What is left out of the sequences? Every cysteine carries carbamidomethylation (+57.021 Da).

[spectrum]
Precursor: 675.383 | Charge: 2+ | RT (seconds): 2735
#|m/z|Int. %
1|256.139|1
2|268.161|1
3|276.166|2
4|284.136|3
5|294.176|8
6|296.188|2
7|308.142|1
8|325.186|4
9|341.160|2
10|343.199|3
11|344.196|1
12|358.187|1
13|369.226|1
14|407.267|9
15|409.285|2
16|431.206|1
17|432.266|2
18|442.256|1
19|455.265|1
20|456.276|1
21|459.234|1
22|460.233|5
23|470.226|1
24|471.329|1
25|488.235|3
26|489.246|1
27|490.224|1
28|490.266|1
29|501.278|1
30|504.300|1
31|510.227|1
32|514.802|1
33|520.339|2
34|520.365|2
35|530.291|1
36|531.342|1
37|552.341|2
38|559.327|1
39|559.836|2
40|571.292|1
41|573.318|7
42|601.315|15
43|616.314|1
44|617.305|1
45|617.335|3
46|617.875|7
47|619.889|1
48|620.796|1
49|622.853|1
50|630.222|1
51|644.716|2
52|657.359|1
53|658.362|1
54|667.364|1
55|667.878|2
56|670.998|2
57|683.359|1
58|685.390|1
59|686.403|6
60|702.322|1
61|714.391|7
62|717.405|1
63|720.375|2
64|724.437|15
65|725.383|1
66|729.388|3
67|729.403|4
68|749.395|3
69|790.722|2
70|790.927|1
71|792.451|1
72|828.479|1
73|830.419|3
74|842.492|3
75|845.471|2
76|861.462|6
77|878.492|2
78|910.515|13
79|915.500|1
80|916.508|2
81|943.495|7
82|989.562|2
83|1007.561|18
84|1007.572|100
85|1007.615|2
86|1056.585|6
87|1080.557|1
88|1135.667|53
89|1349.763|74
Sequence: DVKPWGFILFK - 0.99
Molecular formula: C69H100N14O14
Matched intensity: 68%
Cleavages seen: 9 of 10
Protein's organism: Caulobacter vibrioides
Matched peaks:
- 294.176: y2 +FK
- 407.267: y3 +L
- 520.339: y4 +I
- 724.437: y6 +GF
- 910.515: y7 +W
- 1007.572: y8 +P
- 1135.667: y9 +K
- 617.875: y10++ +V
- 343.199: b3 +DVK
- 683.359: b6 +PWG
- 830.419: b7 +F
- 943.495: b8 +I
- 1056.585: b9 +L
- 325.186: b3-H2O
- 1349.763: prec
- 341.160: internal PWG
- 601.315: internal PWGFI

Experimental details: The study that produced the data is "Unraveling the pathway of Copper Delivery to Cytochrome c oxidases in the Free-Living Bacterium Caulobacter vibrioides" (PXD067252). The sample derives from Caulobacter vibrioides NA1000. Sample details: strain: NA1000; material: whole cells. Enzyme: trypsin. Data were collected on timsTOF Pro.